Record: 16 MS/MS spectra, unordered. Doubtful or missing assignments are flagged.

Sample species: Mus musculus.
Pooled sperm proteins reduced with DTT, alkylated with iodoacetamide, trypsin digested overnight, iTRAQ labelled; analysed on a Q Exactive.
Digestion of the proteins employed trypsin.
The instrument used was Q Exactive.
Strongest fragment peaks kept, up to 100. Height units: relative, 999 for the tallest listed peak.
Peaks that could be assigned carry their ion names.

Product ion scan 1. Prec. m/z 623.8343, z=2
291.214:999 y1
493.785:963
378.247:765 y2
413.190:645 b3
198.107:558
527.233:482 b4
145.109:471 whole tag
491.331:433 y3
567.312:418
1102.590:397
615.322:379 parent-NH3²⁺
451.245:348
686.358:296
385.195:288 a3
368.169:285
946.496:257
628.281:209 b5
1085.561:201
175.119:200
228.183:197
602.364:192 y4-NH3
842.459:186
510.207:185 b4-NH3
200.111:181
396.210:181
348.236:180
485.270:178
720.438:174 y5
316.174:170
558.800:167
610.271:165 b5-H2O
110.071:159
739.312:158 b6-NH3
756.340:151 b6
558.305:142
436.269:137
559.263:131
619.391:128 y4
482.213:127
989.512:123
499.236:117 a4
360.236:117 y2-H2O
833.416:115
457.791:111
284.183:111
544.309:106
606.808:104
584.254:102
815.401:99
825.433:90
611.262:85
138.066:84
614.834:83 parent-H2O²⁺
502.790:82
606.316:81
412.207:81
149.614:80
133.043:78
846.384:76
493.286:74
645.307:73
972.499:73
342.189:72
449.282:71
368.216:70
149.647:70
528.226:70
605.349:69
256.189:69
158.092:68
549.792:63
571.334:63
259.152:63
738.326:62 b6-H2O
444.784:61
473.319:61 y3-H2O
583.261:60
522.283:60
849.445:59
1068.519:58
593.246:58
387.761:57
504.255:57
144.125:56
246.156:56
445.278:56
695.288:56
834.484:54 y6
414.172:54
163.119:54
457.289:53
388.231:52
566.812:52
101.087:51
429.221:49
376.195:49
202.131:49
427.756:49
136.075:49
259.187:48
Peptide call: [iTRAQ4plex]-D[Dehydrated]GNNTQLSK[iTRAQ4plex]
P(correct): 0.85
Bond coverage: 6 of 8 | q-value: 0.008 | Species: Mus musculus | Measured neutral mass: 1245.654 Da

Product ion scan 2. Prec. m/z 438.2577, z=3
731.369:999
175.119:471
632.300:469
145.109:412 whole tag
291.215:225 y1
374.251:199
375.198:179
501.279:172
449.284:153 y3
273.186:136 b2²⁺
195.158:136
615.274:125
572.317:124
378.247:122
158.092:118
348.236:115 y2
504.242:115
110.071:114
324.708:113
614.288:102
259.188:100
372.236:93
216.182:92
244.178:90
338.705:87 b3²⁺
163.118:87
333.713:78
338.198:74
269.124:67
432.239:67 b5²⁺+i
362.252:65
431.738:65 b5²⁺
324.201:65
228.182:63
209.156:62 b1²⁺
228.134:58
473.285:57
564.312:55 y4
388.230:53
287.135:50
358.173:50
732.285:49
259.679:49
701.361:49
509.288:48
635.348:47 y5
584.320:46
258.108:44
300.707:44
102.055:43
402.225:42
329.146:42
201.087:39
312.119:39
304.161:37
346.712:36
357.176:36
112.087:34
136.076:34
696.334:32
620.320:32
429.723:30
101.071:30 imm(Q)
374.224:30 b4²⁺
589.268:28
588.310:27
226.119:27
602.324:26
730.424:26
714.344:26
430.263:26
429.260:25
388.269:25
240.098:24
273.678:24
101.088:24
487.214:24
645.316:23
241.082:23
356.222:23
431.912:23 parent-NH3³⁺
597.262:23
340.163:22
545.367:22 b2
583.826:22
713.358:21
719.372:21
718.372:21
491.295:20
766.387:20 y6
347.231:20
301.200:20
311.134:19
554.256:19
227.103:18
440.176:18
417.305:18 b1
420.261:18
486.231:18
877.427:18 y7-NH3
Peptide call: [iTRAQ4plex]-K[iTRAQ4plex]QMADTGK[iTRAQ4plex] with an M+2 precursor
P(correct): 0.90
Bond coverage: 7 of 7 | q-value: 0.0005 | Species: Mus musculus | Measured neutral mass: 1311.751 Da (M+2 peak)

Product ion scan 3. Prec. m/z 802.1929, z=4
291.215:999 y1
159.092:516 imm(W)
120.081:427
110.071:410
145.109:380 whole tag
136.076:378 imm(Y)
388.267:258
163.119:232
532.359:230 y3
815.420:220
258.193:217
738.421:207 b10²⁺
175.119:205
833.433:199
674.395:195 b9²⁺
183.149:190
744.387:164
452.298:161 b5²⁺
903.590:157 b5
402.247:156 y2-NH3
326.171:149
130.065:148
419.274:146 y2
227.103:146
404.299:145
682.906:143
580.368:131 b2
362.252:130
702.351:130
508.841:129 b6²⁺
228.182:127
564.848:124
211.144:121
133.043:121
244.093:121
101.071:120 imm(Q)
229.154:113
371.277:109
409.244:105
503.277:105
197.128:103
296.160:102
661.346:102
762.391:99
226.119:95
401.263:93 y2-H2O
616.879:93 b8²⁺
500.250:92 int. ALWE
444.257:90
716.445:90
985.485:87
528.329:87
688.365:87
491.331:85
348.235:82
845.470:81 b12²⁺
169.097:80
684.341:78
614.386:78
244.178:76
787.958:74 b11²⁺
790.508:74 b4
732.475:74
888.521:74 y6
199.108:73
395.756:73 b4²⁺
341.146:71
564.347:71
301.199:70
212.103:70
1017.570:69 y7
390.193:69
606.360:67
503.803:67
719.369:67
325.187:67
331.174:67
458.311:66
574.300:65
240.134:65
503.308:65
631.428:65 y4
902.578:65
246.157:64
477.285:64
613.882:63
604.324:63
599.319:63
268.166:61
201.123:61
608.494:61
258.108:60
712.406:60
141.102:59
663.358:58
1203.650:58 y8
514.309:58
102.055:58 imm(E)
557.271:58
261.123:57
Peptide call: [iTRAQ4plex]-YK[iTRAQ4plex]PIILTDDQVDQALWEEQVLQK[iTRAQ4plex] with an M+1 precursor
P(correct): 0.98
Bond coverage: 16 of 22 | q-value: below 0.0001 | Species: Mus musculus | Measured neutral mass: 3204.742 Da (M+1 peak)

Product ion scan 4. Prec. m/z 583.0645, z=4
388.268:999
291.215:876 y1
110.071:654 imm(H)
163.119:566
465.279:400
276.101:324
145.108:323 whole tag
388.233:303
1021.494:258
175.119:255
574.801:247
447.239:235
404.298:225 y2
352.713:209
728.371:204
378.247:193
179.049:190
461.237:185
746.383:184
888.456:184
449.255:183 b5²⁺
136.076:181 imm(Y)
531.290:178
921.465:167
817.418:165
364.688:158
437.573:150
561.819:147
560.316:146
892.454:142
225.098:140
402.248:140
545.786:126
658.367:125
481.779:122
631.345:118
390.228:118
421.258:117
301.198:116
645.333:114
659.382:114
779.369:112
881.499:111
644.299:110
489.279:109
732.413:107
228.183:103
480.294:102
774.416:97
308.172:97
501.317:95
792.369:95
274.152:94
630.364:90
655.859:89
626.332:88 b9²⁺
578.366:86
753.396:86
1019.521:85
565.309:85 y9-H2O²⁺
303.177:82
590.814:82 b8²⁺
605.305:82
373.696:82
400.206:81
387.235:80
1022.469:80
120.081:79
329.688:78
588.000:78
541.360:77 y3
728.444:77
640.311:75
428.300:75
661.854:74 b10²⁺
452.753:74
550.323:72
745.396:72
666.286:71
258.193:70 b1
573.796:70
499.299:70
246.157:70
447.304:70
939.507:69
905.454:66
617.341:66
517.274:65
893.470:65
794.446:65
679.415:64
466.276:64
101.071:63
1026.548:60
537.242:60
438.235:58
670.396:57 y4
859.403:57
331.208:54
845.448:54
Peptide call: [iTRAQ4plex]-LHDK[iTRAQ4plex]DPGEAAATYEHIK[iTRAQ4plex] with an M+2 precursor
P(correct): 0.99
Bond coverage: 9 of 16 | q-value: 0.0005 | Species: Mus musculus | Measured neutral mass: 2328.229 Da (M+2 peak)

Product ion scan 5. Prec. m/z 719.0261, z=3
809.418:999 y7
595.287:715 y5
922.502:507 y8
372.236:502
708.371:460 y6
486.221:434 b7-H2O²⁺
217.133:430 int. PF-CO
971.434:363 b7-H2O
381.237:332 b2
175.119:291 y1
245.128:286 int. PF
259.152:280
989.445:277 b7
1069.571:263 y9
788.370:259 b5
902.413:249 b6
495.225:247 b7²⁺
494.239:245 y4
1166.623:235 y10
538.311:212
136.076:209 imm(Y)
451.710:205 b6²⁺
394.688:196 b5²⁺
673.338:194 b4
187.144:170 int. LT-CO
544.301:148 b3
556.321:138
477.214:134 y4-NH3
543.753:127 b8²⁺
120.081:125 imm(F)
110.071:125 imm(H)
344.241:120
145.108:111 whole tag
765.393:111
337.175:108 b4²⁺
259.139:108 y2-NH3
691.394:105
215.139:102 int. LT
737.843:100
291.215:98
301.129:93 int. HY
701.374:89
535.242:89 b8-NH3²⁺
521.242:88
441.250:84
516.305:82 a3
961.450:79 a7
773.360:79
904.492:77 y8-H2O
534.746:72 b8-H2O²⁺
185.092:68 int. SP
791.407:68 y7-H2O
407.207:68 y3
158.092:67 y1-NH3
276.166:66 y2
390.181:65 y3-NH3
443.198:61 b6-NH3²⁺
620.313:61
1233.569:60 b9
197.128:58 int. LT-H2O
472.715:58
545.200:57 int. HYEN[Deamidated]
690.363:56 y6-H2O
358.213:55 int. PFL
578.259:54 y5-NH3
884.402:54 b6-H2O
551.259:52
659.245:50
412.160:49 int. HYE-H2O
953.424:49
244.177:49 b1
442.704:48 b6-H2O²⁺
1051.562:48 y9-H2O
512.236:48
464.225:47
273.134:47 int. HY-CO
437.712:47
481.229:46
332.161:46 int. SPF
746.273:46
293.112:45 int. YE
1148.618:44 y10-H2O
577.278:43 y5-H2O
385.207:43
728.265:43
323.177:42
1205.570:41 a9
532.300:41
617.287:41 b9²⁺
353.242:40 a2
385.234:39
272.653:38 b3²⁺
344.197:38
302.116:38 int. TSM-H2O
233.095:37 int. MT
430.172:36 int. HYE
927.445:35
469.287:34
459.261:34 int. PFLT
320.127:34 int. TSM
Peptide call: [iTRAQ4plex]-VHYEN[Deamidated]NSPFLTITSMTR
P(correct): 0.99
Bond coverage: 16 of 16 | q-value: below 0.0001 | Species: Mus musculus | Measured neutral mass: 2154.056 Da

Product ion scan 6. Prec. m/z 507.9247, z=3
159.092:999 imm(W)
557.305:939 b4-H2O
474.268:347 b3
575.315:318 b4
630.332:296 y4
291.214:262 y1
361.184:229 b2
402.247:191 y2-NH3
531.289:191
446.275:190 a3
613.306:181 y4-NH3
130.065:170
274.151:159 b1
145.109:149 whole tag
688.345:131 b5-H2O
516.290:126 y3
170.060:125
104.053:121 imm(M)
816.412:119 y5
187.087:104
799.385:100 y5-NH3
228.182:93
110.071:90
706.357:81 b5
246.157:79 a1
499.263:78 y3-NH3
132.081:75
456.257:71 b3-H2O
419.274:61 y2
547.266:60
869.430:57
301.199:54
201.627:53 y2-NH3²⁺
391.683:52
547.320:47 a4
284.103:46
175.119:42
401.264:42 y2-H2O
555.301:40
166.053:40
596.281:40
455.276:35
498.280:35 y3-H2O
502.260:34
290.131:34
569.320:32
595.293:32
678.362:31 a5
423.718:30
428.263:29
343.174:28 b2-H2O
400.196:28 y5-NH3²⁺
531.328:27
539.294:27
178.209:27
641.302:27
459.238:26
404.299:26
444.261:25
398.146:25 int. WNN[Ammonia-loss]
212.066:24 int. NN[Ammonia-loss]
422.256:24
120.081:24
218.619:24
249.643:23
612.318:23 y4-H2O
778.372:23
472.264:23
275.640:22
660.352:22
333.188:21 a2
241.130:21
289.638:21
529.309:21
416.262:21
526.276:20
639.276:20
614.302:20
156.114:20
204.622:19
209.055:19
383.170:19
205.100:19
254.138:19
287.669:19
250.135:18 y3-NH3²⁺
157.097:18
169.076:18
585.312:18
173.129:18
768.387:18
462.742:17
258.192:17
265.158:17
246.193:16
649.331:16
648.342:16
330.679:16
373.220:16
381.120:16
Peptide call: [iTRAQ4plex]-ESLTMWNN[Ammonia-loss]QK[iTRAQ4plex]
P(correct): 0.75
Measured neutral mass: 1520.752 Da

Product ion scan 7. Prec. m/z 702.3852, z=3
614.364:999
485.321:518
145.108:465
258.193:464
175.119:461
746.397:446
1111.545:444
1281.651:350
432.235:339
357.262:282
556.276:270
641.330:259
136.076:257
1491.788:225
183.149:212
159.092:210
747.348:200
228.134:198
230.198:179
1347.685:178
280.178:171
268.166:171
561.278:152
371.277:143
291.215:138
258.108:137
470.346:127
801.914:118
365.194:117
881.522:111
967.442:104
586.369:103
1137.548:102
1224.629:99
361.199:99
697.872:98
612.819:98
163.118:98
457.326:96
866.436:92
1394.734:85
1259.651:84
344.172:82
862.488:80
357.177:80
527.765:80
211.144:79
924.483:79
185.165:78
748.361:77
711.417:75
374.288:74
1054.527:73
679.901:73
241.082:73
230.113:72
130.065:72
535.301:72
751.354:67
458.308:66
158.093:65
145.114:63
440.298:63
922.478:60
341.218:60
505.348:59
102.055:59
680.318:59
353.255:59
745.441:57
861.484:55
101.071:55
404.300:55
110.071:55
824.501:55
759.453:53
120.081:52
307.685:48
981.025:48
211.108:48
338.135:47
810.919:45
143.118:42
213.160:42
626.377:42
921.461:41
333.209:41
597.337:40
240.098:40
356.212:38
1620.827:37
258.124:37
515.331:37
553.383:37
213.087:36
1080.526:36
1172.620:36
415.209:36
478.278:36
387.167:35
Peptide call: not identified
Measured neutral mass: 2104.134 Da

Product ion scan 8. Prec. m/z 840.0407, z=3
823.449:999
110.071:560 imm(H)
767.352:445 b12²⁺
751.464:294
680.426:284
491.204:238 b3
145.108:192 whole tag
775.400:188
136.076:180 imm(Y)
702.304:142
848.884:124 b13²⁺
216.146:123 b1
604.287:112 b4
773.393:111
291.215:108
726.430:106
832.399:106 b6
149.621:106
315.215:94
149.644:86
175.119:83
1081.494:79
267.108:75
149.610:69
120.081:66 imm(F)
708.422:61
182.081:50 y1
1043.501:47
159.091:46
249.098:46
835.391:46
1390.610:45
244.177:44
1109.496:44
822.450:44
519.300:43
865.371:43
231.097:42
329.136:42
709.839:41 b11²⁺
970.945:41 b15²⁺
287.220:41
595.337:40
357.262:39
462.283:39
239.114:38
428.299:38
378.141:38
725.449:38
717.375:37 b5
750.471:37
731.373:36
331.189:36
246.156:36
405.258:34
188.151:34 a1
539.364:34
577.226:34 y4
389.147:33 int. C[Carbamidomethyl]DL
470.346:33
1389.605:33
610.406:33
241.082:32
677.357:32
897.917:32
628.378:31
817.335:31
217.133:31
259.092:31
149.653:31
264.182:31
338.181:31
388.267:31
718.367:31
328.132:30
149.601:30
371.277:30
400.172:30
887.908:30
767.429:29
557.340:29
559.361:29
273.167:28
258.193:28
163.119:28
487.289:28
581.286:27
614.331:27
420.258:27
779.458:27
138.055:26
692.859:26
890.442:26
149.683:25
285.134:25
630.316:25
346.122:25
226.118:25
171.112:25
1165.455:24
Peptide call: [iTRAQ4plex]-AC[Carbamidomethyl]DLLDARTEEDYPFHEEY with an M+1 precursor
P(correct): 0.99
Bond coverage: 10 of 18 | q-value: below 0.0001 | Species: Mus musculus | Measured neutral mass: 2517.100 Da (M+1 peak)

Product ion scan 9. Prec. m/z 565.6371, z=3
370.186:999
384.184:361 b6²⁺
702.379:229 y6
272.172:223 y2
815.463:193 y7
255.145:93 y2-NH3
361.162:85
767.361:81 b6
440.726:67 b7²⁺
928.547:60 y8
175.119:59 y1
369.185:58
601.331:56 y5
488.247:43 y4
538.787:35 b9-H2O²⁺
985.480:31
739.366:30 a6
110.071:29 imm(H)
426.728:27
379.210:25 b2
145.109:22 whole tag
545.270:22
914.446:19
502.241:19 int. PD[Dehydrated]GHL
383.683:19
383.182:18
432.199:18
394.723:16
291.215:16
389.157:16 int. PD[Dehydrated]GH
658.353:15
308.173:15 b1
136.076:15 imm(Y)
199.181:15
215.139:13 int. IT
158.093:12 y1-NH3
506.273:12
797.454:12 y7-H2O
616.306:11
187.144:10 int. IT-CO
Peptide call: [iTRAQ4plex]-YAPD[Dehydrated]GHLITLSEPR
P(correct): 0.85
Bond coverage: 9 of 13 | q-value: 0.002 | Measured neutral mass: 1693.889 Da

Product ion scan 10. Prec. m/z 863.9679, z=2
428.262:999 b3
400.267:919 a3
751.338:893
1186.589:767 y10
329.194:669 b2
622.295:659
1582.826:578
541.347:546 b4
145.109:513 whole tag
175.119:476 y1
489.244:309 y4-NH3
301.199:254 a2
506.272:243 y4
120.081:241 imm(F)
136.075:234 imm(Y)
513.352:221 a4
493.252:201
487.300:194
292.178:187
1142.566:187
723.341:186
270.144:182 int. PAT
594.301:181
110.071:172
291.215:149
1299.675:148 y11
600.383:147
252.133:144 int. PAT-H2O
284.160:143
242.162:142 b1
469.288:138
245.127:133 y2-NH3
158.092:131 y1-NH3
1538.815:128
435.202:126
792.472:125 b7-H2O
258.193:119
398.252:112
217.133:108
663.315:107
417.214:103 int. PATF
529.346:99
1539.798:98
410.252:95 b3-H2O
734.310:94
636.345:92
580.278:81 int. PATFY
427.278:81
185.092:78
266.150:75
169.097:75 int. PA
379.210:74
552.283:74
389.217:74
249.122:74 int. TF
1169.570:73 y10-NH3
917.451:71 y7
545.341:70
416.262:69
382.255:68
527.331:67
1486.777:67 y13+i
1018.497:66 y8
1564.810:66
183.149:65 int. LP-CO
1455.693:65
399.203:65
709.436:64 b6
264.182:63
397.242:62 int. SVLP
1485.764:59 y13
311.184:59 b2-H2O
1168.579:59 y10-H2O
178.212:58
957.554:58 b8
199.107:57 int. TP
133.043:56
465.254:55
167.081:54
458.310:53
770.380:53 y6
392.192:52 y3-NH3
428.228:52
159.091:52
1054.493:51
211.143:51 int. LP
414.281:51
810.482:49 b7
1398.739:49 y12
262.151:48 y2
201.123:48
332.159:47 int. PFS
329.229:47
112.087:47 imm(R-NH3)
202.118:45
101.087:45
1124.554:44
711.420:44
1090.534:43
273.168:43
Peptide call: [iTRAQ4plex]-PSVLPATFYTPFSR
P(correct): 0.99
Bond coverage: 10 of 13 | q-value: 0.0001 | Species: Mus musculus | Measured neutral mass: 1725.921 Da | Termini: one end was not made by the enzyme

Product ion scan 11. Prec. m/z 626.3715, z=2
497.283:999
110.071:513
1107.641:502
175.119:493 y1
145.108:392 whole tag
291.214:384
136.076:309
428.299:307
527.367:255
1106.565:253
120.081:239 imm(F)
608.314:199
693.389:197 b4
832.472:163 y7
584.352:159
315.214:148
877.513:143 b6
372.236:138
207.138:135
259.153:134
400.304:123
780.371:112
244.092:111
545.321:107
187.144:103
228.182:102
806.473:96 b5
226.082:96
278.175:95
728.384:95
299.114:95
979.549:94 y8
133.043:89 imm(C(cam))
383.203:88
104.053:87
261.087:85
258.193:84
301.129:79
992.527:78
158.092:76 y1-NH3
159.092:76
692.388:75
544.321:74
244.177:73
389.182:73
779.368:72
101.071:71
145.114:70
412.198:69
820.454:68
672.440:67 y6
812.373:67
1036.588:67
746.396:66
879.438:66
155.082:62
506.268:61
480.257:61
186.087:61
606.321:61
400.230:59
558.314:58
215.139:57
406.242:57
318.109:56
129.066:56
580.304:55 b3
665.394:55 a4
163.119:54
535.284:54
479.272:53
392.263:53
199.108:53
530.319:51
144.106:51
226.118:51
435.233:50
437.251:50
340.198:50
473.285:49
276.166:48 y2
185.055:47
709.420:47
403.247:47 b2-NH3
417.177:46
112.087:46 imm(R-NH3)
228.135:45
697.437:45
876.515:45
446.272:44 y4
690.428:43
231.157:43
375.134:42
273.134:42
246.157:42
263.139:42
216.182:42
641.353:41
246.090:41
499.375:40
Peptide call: K[iTRAQ4plex]FC[Carbamidomethyl]LLAVTR
P(correct): 0.80
Next best: [iTRAQ4plex]-KFC[Carbamidomethyl]LLAVTR 0.10
Species: Mus musculus | Measured neutral mass: 1250.728 Da

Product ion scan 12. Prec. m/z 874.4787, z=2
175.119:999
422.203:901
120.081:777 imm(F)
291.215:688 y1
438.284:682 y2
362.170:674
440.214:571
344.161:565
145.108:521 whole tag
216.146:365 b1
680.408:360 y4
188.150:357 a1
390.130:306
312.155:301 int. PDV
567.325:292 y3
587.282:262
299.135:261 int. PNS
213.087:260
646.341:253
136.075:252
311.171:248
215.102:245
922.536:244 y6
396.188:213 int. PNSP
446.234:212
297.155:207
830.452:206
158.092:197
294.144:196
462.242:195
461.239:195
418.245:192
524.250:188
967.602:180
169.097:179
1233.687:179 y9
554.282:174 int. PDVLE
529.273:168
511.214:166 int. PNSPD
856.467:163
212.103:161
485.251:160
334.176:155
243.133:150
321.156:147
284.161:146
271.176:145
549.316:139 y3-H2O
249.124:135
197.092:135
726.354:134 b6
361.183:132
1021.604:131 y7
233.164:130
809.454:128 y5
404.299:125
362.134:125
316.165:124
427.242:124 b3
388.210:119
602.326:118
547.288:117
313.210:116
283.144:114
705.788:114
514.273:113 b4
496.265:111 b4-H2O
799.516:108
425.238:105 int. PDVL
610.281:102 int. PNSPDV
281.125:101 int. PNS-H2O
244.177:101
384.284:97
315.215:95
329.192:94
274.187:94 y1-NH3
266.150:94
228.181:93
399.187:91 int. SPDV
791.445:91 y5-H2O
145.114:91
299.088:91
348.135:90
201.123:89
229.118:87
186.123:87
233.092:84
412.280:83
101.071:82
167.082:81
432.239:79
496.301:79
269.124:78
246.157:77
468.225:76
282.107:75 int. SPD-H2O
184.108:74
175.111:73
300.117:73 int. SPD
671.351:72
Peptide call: [iTRAQ4plex]-APNSPDVLEIEFK[iTRAQ4plex] with an M+1 precursor
P(correct): 0.99
Bond coverage: 10 of 12 | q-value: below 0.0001 | Species: Mus musculus | Measured neutral mass: 1746.943 Da (M+1 peak)

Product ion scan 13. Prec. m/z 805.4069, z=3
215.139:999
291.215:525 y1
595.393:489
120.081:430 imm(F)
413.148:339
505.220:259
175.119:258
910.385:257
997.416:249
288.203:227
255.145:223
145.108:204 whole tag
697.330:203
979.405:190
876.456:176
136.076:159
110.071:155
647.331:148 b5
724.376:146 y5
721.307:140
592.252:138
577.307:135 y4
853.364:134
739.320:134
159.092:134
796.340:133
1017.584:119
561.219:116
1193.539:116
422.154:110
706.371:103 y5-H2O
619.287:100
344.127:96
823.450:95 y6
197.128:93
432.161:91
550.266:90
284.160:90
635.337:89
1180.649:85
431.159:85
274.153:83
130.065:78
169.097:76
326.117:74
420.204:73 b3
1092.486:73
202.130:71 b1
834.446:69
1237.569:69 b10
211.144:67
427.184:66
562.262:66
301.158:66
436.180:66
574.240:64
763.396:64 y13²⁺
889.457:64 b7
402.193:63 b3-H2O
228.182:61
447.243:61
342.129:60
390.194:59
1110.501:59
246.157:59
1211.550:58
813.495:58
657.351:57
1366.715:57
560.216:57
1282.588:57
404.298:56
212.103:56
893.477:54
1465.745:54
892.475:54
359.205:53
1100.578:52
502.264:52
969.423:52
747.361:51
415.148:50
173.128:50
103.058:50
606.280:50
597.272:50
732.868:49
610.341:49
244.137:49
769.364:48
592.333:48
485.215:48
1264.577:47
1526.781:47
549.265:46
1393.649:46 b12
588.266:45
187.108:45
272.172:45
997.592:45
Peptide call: [iTRAQ4plex]-GMSLNLEPDNVGVVVFGNDK[iTRAQ4plex] + a sodium ion in place of a proton (+21.982 Da) (site open)
P(correct): 0.90
Species: Mus musculus | Measured neutral mass: 2413.199 Da

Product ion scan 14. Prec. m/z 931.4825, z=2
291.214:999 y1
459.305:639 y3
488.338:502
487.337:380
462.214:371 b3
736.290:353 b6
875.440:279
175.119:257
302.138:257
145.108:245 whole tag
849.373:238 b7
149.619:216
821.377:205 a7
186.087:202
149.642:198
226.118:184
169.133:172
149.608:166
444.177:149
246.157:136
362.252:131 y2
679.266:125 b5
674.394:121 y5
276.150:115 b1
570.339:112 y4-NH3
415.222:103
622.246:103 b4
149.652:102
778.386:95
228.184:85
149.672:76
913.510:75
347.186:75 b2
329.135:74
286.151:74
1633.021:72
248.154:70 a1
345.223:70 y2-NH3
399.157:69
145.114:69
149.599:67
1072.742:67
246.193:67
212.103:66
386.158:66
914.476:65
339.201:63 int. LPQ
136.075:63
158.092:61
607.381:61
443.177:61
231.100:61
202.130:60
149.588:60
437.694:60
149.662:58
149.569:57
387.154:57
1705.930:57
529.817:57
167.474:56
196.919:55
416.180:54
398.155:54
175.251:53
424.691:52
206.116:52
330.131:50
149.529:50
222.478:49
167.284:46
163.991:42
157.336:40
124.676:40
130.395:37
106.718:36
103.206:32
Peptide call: [iTRAQ4plex]-MADC[Carbamidomethyl]GGLPQISQPAK[iTRAQ4plex] with an M+1 precursor
P(correct): 0.99
Bond coverage: 11 of 14 | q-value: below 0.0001 | Species: Mus musculus | Measured neutral mass: 1860.950 Da (M+1 peak)

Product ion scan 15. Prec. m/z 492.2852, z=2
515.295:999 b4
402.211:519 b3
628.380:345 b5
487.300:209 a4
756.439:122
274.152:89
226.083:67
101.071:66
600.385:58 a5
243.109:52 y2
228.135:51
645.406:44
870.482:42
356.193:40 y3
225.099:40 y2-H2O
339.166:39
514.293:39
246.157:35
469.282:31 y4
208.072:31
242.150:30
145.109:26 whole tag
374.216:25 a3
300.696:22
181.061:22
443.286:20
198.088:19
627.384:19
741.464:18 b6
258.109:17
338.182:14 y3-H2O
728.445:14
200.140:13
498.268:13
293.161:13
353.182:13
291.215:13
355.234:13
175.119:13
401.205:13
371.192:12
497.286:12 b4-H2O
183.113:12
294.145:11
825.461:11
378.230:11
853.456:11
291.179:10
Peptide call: [iTRAQ4plex]-AADLLLHS
P(correct): 0.95
Bond coverage: 4 of 7 | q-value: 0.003 | Species: Mus musculus | Measured neutral mass: 982.556 Da | Termini: one end was not made by the enzyme

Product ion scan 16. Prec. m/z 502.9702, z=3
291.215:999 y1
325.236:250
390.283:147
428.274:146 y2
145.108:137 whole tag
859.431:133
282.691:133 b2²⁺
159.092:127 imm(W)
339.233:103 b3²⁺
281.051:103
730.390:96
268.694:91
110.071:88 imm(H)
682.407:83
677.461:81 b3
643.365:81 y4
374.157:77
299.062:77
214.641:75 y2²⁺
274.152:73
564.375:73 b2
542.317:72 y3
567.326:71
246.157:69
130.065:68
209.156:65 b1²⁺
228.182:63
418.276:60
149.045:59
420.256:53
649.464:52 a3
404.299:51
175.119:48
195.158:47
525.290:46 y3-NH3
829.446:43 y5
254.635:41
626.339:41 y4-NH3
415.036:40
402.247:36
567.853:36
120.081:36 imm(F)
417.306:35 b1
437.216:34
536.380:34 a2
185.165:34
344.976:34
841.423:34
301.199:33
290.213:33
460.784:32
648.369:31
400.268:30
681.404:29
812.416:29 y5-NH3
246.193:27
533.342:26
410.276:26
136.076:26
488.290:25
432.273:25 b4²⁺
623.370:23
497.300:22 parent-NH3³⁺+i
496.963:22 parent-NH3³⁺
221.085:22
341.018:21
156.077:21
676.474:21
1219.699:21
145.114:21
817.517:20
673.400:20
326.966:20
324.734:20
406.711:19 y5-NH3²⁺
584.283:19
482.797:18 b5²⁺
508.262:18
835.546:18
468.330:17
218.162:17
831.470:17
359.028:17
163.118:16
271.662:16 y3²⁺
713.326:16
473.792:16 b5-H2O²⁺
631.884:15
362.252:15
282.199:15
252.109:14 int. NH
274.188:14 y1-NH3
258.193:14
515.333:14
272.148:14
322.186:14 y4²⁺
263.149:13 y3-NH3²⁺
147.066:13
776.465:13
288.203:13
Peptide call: [iTRAQ4plex]-K[iTRAQ4plex]FIWTNHK[iTRAQ4plex] with an M+1 precursor
P(correct): 0.99
Bond coverage: 7 of 7 | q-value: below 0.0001 | Species: Mus musculus | Measured neutral mass: 1505.889 Da (M+1 peak)